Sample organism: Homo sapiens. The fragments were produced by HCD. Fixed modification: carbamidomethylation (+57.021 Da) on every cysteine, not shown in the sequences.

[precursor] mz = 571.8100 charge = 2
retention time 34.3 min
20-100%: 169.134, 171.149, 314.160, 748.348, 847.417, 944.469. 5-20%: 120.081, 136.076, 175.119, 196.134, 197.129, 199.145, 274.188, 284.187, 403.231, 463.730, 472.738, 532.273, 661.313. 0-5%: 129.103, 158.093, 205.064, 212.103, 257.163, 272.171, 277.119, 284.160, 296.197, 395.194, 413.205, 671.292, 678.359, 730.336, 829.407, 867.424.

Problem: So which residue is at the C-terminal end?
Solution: R, that is, arginine.

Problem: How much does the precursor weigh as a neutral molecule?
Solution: With 1.00728 as the proton mass, (m/z − 1.00728) × 2 = 1141.605 Da.

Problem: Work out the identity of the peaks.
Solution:
158.093 → y1-NH3
169.134 → internal-VP-CO
171.149 → a2
175.119 → y1
197.129 → internal-VP
199.145 → b2
257.163 → y2-NH3
274.188 → y2
284.160 → internal-PVS
296.197 → b3
403.231 → y3
413.205 → internal-PVSE
463.730 → y8-H2O²⁺
472.738 → y8²⁺
532.273 → y4
661.313 → y5
671.292 → internal-PVSEEE
730.336 → y6-H2O
748.348 → y6
829.407 → y7-H2O
847.417 → y7
944.469 → y8

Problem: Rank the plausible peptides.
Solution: VVPVSEEEVR
Posterior probability: 99%
Lower-ranked matches: none

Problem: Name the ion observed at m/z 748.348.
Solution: m/z 748.348 is due to y6, that is, the last 6 residues (SEEEVR), charge 1+.

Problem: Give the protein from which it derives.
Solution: Phenylethanolamine N-methyltransferase (PNMT, P11086), residues 231 to 240.